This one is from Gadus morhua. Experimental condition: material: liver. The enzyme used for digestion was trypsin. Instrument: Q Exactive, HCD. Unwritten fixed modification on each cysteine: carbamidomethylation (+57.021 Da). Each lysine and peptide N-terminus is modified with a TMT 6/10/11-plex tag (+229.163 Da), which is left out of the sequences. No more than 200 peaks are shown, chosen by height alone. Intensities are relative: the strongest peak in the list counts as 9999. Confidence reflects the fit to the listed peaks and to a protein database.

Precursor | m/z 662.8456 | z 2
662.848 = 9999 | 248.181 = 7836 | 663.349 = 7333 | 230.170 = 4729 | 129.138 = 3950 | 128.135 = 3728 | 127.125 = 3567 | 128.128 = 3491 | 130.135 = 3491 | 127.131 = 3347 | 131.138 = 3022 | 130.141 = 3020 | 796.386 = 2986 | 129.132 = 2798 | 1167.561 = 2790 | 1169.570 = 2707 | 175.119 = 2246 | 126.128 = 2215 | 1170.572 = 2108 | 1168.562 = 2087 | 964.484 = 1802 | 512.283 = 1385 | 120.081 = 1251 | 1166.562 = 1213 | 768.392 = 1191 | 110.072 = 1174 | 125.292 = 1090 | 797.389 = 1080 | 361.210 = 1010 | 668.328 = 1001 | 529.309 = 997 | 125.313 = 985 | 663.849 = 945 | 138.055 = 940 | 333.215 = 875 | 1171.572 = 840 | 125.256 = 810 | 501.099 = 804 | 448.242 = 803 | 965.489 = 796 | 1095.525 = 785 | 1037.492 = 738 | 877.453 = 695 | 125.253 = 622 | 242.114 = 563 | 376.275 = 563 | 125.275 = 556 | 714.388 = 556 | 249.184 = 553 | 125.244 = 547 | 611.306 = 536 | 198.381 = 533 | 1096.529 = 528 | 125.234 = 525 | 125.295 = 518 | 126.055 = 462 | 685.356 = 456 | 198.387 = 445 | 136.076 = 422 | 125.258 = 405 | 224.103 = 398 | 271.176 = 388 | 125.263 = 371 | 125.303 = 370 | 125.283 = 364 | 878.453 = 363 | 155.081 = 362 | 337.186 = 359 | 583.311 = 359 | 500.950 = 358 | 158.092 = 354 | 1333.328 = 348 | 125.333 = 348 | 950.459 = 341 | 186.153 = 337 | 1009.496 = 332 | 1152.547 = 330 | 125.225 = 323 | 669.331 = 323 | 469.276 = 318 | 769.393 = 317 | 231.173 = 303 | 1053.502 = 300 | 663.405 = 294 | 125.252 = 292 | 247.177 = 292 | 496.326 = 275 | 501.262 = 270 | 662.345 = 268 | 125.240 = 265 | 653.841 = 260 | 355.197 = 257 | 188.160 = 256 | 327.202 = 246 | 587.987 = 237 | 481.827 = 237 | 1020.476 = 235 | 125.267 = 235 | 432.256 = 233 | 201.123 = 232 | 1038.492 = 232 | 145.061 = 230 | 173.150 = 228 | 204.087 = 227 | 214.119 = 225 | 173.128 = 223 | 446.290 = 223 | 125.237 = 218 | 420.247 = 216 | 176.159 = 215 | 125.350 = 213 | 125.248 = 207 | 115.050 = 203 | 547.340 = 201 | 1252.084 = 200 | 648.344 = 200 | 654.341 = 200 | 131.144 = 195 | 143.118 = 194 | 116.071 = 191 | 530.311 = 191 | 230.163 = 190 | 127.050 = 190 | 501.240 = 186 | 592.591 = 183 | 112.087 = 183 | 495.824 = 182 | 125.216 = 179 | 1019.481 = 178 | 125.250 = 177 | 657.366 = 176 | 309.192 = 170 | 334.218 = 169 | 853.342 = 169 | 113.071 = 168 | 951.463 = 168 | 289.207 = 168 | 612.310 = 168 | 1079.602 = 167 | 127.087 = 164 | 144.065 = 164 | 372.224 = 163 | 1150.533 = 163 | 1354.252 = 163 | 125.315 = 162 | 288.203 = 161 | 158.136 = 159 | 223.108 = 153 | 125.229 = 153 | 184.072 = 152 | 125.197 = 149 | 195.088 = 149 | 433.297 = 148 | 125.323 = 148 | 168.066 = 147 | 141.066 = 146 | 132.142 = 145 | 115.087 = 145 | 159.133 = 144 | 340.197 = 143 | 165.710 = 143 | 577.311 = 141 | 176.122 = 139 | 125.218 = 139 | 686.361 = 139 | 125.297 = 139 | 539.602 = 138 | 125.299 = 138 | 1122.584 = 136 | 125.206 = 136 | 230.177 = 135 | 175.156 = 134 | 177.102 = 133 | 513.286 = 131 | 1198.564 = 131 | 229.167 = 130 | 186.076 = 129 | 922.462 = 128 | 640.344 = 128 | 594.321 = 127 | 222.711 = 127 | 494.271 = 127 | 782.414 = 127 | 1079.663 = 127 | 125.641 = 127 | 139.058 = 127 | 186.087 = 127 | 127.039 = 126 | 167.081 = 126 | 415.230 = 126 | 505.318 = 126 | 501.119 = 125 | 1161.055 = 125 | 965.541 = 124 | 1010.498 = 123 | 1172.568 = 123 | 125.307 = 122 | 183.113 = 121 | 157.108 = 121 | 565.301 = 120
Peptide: MSYGQPGSIR, 99%
Theoretical neutral mass: 1323.6808 Da; Error: -3.1 ppm; Bond coverage: 9 of 9; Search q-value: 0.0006; Precursor neutral mass: 1323.677 Da; Order taken from the database: none
Fragment annotation: 175.119 = y1, 288.203 = y2, 432.256 = y4, 529.309 = y5, 657.366 = y6, 714.388 = y7, 877.453 = y8, 964.484 = y9, 361.210 = b1, 448.242 = b2, 611.306 = b3, 668.328 = b4, 796.386 = b5, 950.459 = b7, 1037.492 = b8, 157.108 = y1-H2O, 158.092 = y1-NH3, 271.176 = y2-NH3, 415.230 = y4-NH3, 512.283 = y5-NH3, 640.344 = y6-NH3, 1019.481 = b8-H2O, 333.215 = a1, 420.247 = a2, 583.311 = a3, 768.392 = a5, 922.462 = a7, 1009.496 = a8, 653.841 = precursor-H2O++, 662.848 = precursor++, 224.103 = PGS-H2O internal, 242.114 = PGS internal, 355.197 = PGSI internal, 112.087 = Imm-R-NH3, 136.076 = Imm-Y, 230.170 = intact tag, 126.128 = tag reporter, 127.125 = tag reporter, 127.131 = tag reporter, 128.128 = tag reporter, 128.135 = tag reporter, 129.132 = tag reporter, 129.138 = tag reporter, 130.135 = tag reporter, 130.141 = tag reporter, 131.138 = tag reporter, 131.144 = tag reporter, 132.142 = tag reporter isotope, 176.122 = y1 isotope, 231.173 = intact tag isotope, 334.218 = a1 isotope, 513.286 = y5-NH3 isotope, 530.311 = y5 isotope, 612.310 = b3 isotope, 654.341 = precursor-H2O++ isotope, 663.349 = precursor++ isotope, 663.849 = precursor++ 2nd isotope, 669.331 = b4 isotope, 769.393 = a5 isotope, 797.389 = b5 isotope, 878.453 = y8 isotope, 951.463 = b7 isotope, 965.489 = y9 isotope, 1010.498 = a8 isotope, 1038.492 = b8 isotope